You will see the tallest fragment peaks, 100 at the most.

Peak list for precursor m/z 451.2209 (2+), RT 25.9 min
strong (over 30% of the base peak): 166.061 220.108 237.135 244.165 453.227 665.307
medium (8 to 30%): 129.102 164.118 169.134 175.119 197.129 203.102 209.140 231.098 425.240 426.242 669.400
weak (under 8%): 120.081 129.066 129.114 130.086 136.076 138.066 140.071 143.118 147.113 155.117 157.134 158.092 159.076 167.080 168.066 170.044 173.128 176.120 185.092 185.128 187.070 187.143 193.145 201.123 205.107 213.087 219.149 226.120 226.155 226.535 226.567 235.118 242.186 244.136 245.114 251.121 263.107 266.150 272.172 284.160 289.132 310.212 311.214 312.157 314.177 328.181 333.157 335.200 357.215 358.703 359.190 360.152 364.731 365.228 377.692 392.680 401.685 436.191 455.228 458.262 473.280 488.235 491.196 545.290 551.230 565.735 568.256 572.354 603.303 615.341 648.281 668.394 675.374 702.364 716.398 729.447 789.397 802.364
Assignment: VHPDFMR
Confidence: 0.99
Modifications: none
Formula: C40H60N12O10S
Calculated monoisotopic mass: 900.4276 Da
Explained intensity: 40%
Bonds covered: 5 of 6
Source protein: Small ribosomal subunit protein bS6 (rpsF, H9UA36)
Location: 82-88
Taxon: Fervidobacterium pennivorans
Observed mass: 900.427 Da
Stretches of unproven order: F5-M6
Assignments:
m/z 175.119: y1
m/z 453.227: y3
m/z 568.256: y4
m/z 665.307: y5
m/z 333.157: y5^2
m/z 802.364: y6
m/z 401.685: y6^2
m/z 237.135: b2
m/z 158.092: y1-NH3
m/z 289.132: y2-NH3
m/z 551.230: y4-NH3
m/z 648.281: y5-NH3
m/z 392.680: y6-H2O^2
m/z 209.140: a2
m/z 360.152: PDF internal
m/z 491.196: PDFM internal
m/z 120.081: immonium F
m/z 129.114: immonium R

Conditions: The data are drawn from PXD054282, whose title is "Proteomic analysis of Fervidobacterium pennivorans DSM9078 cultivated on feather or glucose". Sample source (organism): Fervidobacterium pennivorans DSM 9078. Peptides were produced with trypsin as the protease. Instrument for these spectra: Orbitrap Exploris 480.